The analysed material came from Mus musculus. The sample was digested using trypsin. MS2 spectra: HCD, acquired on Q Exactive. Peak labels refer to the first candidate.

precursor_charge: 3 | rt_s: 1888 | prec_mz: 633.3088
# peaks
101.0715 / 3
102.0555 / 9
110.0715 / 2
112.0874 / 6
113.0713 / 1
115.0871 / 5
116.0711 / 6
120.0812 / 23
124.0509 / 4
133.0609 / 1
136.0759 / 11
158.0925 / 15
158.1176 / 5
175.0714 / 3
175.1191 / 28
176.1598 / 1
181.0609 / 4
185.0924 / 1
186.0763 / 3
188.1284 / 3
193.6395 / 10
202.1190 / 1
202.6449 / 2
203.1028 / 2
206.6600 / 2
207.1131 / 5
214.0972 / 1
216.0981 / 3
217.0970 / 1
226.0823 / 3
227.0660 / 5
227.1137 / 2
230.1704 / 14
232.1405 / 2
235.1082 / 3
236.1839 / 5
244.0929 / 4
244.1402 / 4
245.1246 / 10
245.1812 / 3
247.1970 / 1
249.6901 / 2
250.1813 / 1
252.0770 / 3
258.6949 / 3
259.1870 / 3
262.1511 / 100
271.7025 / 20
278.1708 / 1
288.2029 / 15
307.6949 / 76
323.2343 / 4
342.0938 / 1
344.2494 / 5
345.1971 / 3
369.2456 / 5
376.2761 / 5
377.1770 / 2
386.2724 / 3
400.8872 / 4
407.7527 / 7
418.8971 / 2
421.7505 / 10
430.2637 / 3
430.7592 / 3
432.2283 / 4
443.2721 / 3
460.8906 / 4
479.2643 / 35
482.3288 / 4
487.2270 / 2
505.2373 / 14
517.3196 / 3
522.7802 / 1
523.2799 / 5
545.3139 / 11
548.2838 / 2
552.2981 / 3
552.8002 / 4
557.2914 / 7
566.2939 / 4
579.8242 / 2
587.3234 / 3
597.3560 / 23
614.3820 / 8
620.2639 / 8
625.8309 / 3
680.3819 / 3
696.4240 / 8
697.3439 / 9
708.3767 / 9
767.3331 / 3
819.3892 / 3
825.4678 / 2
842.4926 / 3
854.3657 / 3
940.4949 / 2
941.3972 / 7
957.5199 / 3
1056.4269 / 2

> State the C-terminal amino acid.
R (arginine).

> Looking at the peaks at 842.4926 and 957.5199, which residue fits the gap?
The gap amounts to 115.0273; the matching residue is aspartate (D) at residue mass 115.0269.

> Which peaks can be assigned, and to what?
* 101.0715 = immonium Q
* 102.0555 = immonium E
* 112.0874 = immonium R-17
* 120.0812 = immonium F
* 158.0925 = y1-17
* 175.0714 = internal SS
* 175.1191 = y1
* 193.6395 = b1^2
* 207.1131 = internal SF-28
* 216.0981 = internal DQ-28
* 217.0970 = internal SF-18
* 230.1704 = intact tag
* 235.1082 = internal SF
* 244.0929 = internal DQ
* 244.1402 = y2-18
* 245.1246 = y2-17
* 250.1813 = b2^2
* 262.1511 = y2
* 307.6949 = b3^2
* 377.1770 = y3
* 386.2724 = b1
* 421.7505 = b5^2
* 479.2643 = b6^2
* 482.3288 = b2-17
* 487.2270 = y4-18
* 505.2373 = y4
* 522.7802 = b7^2
* 557.2914 = b8-18^2
* 566.2939 = b8^2
* 597.3560 = b3-17
* 614.3820 = b3
* 620.2639 = y5
* 696.4240 = b4-17
* 697.3439 = b10^2
* 767.3331 = y6
* 825.4678 = b5-17
* 842.4926 = b5
* 854.3657 = y7
* 940.4949 = b6-17
* 941.3972 = y8
* 957.5199 = b6
* 1056.4269 = y9

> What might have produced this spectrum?
[TMT6plex]-RLDVEDSSFDQDSR
Posterior probability: 0.99

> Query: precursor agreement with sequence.
The calculated value is m/z 633.3078, and the resulting error is +1.5 ppm.